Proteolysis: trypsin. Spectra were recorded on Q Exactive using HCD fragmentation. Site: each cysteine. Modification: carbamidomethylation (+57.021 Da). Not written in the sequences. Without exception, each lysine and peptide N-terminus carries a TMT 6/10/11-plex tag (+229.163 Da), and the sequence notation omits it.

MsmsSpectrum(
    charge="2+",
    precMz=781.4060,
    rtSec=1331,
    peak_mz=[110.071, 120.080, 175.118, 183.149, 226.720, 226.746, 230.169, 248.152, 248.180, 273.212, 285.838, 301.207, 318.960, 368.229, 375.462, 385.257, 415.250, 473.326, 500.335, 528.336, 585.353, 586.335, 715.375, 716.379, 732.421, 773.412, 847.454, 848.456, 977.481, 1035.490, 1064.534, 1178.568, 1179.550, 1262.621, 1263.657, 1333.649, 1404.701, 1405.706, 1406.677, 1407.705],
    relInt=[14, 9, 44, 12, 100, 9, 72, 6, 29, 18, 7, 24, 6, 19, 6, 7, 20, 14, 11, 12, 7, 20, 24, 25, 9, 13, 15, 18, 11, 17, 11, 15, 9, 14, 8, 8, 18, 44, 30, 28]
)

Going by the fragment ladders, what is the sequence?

For the precursor at m/z 781.4060 in charge state 2+, the neutral mass is 1560.797 Da.

The y series is read from the C-terminus and starts from water plus a proton (19.018):
y1 175.118: +156.100 = R
y3 385.257: +210.139 = a gap (could be L/I + P, in either order)
y5 586.335: +201.078 = a gap (could be N + S, in either order)
y6 715.375: +129.040 = E
y8 977.481: +262.106 = a gap (could be D + F, in either order)
Taking the last y ion from MH+ leaves 584.32 = a stretch of undetermined residues

The b series is read from the N-terminus and starts from a proton (1.007):
b1 301.207: +300.200 = A with the terminal +229.16
b2 415.250: +114.043 = N
b3 528.336: +113.086 = L/I
b4 585.353: +57.017 = G
b5 732.421: +147.068 = F
b6 847.454: +115.033 = D

What the steps support is ANLGFDE{201.078}{210.139}R; they leave the rest open. Mass does not tell L from I, so L stands for either.

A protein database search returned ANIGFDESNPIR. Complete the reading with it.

201.078 = SN (calculated 201.075)
210.139 = PI (calculated 210.137)
Its calculated mass is 1560.810 Da, and the precursor gives 1560.797.

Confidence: 99%
Peak assignments: y1 +R 175.118 | y3 +PI 385.257 | y5 +SN 586.335 | y6 +E 715.375 | y8 +FD 977.481 | b1 +A 301.207 | b2 +N 415.250 | b3 +I 528.336 | b4 +G 585.353 | b5 +F 732.421 | b6 +D 847.454 | y3-NH3 368.229 | a1 273.212 | a3 500.335 | imm F 120.080 | whole tag 230.169